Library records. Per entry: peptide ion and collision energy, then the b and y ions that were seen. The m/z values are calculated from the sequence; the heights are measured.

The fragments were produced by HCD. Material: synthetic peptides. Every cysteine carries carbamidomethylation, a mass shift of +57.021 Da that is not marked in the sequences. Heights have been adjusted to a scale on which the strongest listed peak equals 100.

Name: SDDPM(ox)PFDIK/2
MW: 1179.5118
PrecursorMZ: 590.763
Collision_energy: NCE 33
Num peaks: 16
147.113 49 y1
203.066 48 b2
260.197 68 y2
310.176 3 y5++
318.093 22 b3
375.224 12 y3
383.694 3 y6++
415.146 10 b4
432.220 42 y7++
489.734 3 y8++
522.292 5 y4
562.181 6 b5
619.345 100 y5
766.380 13 y6
863.433 44 y7
978.460 6 y8

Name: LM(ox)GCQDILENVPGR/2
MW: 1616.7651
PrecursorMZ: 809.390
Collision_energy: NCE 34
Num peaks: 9
175.119 100 y1
261.127 14 b2
318.148 11 b3
329.193 67 y3
650.819 10 y11++
784.431 31 y7
1012.542 15 y9
1140.601 19 y10
1190.518 25 b10

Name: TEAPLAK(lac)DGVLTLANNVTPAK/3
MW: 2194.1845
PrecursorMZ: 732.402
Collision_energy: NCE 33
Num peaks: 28
147.113 31 y1
218.150 14 y2
231.098 62 b2
302.135 29 b3
315.203 100 y3
399.187 6 b4
416.250 45 y4
478.240 2 b9++
512.271 9 b5
515.319 7 y5
527.774 2 b10++
583.309 16 b6
584.316 5 b11++
629.362 12 y6
743.405 34 y7
783.425 10 b7
814.442 72 y8
898.452 5 b8
927.526 38 y9
947.536 3 y18++
955.473 17 b9
1028.573 54 y10
1054.542 28 b10
1141.658 28 y11
1167.626 4 b11
1268.673 3 b12
1297.747 5 y13
1412.774 4 y14

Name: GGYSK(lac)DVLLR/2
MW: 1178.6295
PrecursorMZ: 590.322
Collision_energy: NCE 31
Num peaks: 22
115.050 13 b2
175.119 59 y1
278.114 19 b3
288.203 42 y2
308.195 1 y5++
365.146 12 b4
390.182 1 b7++
401.287 42 y3
408.253 11 y6++
446.724 1 b8++
451.769 17 y7++
500.355 38 y4
533.301 12 y8++
565.262 1 b5
615.382 83 y5
680.289 3 b6
779.357 1 b7
815.499 62 y6
892.441 7 b8
902.531 100 y7
1065.594 9 y8
1122.615 1 y9

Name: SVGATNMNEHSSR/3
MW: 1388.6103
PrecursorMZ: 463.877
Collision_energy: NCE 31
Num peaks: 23
175.119 33 y1
187.108 98 b2
243.625 5 y4++
244.129 51 b3
262.151 14 y2
308.146 5 y5++
315.166 7 b4
349.183 41 y3
365.167 6 y6++
430.688 18 y7++
486.242 42 y4
487.709 45 y8++
538.233 61 y9++
564.741 1 b11++
573.751 19 y10++
602.262 100 y11++
608.257 1 b12++
615.284 40 y5
729.327 59 y6
775.340 1 b8
860.368 38 y7
974.411 39 y8
1075.458 8 y9

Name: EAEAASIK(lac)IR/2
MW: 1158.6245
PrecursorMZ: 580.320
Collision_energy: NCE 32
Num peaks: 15
175.119 100 y1
201.087 21 b2
288.203 17 y2
330.130 5 b3
344.721 1 y5++
401.167 1 b4
472.204 1 b5
488.319 7 y3
493.264 1 b9++
601.403 2 y4
688.435 17 y5
759.472 11 y6
830.509 6 y7
959.552 2 y8
985.520 1 b9

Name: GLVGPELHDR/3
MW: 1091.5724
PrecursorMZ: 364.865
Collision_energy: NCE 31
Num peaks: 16
171.113 17 b2
175.119 100 y1
214.106 3 y3++
270.181 2 b3
290.146 10 y2
327.203 12 b4
335.169 14 y5++
383.696 53 y6++
412.206 71 y7++
427.205 16 y3
461.741 59 y8++
518.283 1 y9++
540.289 21 y4
669.331 15 y5
766.384 6 y6
823.406 9 y7

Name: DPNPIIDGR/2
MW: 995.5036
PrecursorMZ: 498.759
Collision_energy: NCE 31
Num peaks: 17
175.119 17 y1
213.087 25 b2
232.140 31 y2
287.171 1 y5++
327.130 8 b3
335.698 25 y6++
347.167 23 y3
392.719 4 y7++
424.183 2 b4
441.246 5 y8++
460.251 30 y4
537.267 4 b5
573.336 11 y5
650.351 2 b6
670.388 100 y6
765.378 2 b7
784.431 25 y7

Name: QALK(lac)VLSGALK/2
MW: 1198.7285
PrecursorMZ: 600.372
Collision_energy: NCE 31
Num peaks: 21
147.113 47 y1
200.103 35 b2
260.197 23 y2
306.689 1 b5++
313.187 46 b3
331.234 10 y3
363.231 1 b6++
388.255 18 y4
435.258 3 b8++
444.282 12 y8++
475.287 41 y5
500.824 14 y9++
513.303 10 b4
588.372 77 y6
612.372 2 b5
687.440 100 y7
869.509 4 b8
887.556 38 y8
940.546 1 b9
1000.640 34 y9
1071.677 3 y10

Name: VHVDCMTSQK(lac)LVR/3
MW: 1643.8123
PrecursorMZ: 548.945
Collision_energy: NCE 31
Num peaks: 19
175.119 90 y1
226.119 8 b4++
237.135 76 b2
274.187 52 y2
294.197 4 y4++
336.203 29 b3
358.227 4 y5++
387.271 63 y3
401.743 18 y6++
451.230 21 b4
452.267 7 y7++
517.787 1 y8++
587.388 95 y4
629.781 2 b10++
715.446 41 y5
773.379 2 y12++
802.478 100 y6
903.526 43 y7
1034.566 2 y8

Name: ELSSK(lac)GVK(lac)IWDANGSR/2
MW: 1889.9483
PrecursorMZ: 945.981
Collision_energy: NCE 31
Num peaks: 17
175.119 96 y1
243.134 20 b2
319.172 38 y3
330.166 24 b3
417.198 11 b4
433.215 12 y4
504.252 72 y5
609.317 4 y10++
617.314 2 b5
619.279 35 y6
674.336 8 b6
773.404 11 b7
805.359 90 y7
918.443 100 y8
973.520 4 b8
1118.559 78 y9
1274.649 47 y11

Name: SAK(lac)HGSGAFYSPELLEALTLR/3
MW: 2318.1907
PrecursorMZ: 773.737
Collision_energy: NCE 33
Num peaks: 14
175.119 100 y1
277.140 18 b5++
288.203 22 y2
359.193 22 b3
583.267 26 b11++
697.326 32 b7
702.414 53 y6
768.363 36 b8
815.499 52 y7
915.432 28 b9
928.583 28 y8
1078.495 19 b10
1154.678 60 y10
1165.527 20 b11

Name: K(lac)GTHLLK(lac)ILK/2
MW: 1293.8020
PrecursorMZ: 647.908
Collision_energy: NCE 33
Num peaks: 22
147.113 100 y1
258.145 27 b2
260.197 61 y2
359.193 15 b3
373.281 18 y3
461.771 54 b7++
468.816 21 y7++
496.251 12 b4
518.313 8 b8++
519.340 11 y8++
547.850 14 y9++
573.397 21 y4
609.336 27 b5
686.481 23 y5
722.420 47 b6
799.565 35 y6
922.536 89 b7
936.624 27 y7
1035.620 71 b8
1037.672 8 y8
1094.693 15 y9
1148.704 25 b9

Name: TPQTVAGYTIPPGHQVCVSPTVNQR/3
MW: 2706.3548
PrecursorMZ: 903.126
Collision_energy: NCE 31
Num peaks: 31
175.119 24 y1
199.108 3 b2
303.178 5 y2
327.166 9 b3
401.214 7 y7++
417.220 4 y3
428.214 15 b4
527.282 3 b5
598.320 10 b6
644.327 29 y11++
655.341 3 b7
714.389 10 y6
774.894 5 b15++
789.894 6 y14++
801.421 9 y7
818.404 2 b8
838.420 100 y15++
900.490 3 y8
1027.018 1 y18++
1032.536 2 b10
1055.529 10 y19++
1060.520 18 y9
1091.047 10 y20++
1140.581 2 y21++
1159.589 10 y10
1226.642 1 b12
1287.647 6 y11
1303.661 2 y24++
1481.728 5 y13
1675.833 1 y15
1788.917 4 y16